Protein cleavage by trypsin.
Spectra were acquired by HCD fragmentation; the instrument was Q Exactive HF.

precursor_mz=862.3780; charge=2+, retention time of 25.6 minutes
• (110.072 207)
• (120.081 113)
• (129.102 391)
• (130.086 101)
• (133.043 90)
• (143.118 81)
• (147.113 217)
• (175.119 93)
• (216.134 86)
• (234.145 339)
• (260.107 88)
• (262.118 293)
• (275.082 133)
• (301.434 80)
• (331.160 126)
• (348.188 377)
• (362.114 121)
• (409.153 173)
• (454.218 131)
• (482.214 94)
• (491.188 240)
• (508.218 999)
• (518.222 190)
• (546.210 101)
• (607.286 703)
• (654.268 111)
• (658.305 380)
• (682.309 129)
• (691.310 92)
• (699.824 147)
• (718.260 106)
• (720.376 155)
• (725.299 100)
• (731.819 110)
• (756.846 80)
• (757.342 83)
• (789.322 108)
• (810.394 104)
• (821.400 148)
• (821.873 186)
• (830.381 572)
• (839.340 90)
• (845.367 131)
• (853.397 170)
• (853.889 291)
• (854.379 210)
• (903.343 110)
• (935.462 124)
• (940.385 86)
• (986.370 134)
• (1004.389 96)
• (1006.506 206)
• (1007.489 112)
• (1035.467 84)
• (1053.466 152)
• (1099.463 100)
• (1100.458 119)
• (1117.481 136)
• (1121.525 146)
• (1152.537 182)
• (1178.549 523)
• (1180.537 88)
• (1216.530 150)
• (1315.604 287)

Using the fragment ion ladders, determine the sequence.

From precursor m/z 862.3780 and charge 2+, the neutral mass comes to 1722.741 Da.

The y ions, taken from the C-terminus, build up from water plus a proton (19.018):
y1 147.113: +128.095 = K
y2 234.145: +87.032 = S
y3 348.188: +114.043 = N
y4 508.218: +160.030 = C(+57.02)
y5 607.286: +99.068 = V
y6 720.376: +113.090 = L/I
y8 935.462: +215.086 = tentatively N + T, or Q + S, order unknown
y9 1006.506: +71.044 = A
y10 1121.525: +115.019 = D
y11 1178.549: +57.024 = G
y12 1315.604: +137.055 = H
Intact peptide (MH+) less the final y ion: 408.14 = a gap of unknown composition

b ladder (N-terminus first), start = proton (1.007):
b2 262.118: +261.111 = tentatively F + N, order unknown
b3 409.153: +147.035 = M(+15.99)
b4 546.210: +137.057 = H
b6 718.260: +172.050 = tentatively D + G, order unknown
b8 903.343: +185.083 = tentatively A + N, or G + Q, order unknown
b9 1004.389: +101.046 = T
b10 1117.481: +113.092 = L/I
b11 1216.530: +99.049 = V

b 903.343 plus y 935.462 differs from the neutral mass plus two protons by 114.05 = N

These singly charged ions give only part of the sequence: (261.111 Da)M[Oxidation]HGDANTLVC[Carbamidomethyl]NSK. Any L could be I.

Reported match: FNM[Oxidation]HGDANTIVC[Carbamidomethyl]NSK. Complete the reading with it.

FN accounts for the 261.111 gap (calc. 261.111).
Peptide mass: 1722.745 Da (calculated).

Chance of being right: 99%
Explained peaks:
* 110.072 = imm. H
* 120.081 = imm. F
* 129.102 = y_1-H2O
* 130.086 = y_1-NH3
* 133.043 = imm. C(cam)
* 147.113 = y_1
* 216.134 = y_2-H2O
* 234.145 = y_2
* 260.107 = internal VC[Carbamidomethyl]
* 262.118 = b_2
* 275.082 = internal C[Carbamidomethyl]N
* 331.160 = y_3-NH3
* 348.188 = y_3
* 362.114 = internal C[Carbamidomethyl]NS
* 409.153 = b_3
* 482.214 = b_4-CH4SO
* 491.188 = y_4-NH3
* 508.218 = y_4
* 546.210 = b_4
* 607.286 = y_5
* 658.305 = y_12(2+)
* 699.824 = y_13-CH4SO(2+)
* 718.260 = b_6
* 720.376 = y_6
* 725.299 = b_7-CH4SO
* 731.819 = y_13(2+)
* 789.322 = b_14(2+)
* 830.381 = p-CH4SO(2+)
* 839.340 = b_8-CH4SO
* 903.343 = b_8
* 935.462 = y_8
* 940.385 = b_9-CH4SO
* 986.370 = b_9-H2O
* 1004.389 = b_9
* 1006.506 = y_9
* 1099.463 = b_10-H2O
* 1100.458 = b_10-NH3
* 1117.481 = b_10
* 1121.525 = y_10
* 1152.537 = b_11-CH4SO
* 1178.549 = y_11
* 1216.530 = b_11
* 1315.604 = y_12